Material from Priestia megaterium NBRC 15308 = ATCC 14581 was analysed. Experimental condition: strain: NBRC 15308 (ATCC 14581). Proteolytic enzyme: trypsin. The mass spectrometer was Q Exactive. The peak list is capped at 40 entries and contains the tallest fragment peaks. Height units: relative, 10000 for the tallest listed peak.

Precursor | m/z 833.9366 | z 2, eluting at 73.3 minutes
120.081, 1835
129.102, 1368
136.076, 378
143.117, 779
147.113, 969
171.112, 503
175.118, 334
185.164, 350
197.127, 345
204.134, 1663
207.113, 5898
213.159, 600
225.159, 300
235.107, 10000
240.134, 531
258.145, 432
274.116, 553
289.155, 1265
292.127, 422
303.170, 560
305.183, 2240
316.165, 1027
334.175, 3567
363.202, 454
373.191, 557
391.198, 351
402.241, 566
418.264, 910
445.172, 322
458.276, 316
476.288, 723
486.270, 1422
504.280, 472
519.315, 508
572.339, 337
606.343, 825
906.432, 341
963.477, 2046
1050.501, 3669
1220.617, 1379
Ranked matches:
* SFVLGISGGQDSTLTGK (prob. 99%)
Mods: none
Formula: C72H119N19O26
Precursor error: +0.8 ppm
Protein: NH(3)-dependent NAD(+) synthetase (nadE, A0A0B6ANL5)
Protein positions: 43-59
Measured neutral mass: 1665.859 Da
Peak labels: b2 (235.11) | a2 (207.11) | y11 (1050.50) | b3 (334.18) | y3 (305.18) | y10 (963.48) | imm. F (120.08) | y2 (204.13) | b5-H2O (486.27) | y13 (1220.62) | y1-H2O (129.10) | b3-H2O (316.17) | y1 (147.11) | y4 (418.26) | y6 (606.34) | internal-LG-CO (143.12) | a5 (476.29) | internal-VL (213.16) | internal-GIS-H2O (240.13) | y5 (519.32) | internal-LG (171.11) | b5 (504.28) | internal-GIS (258.15) | internal-VL-CO (185.16)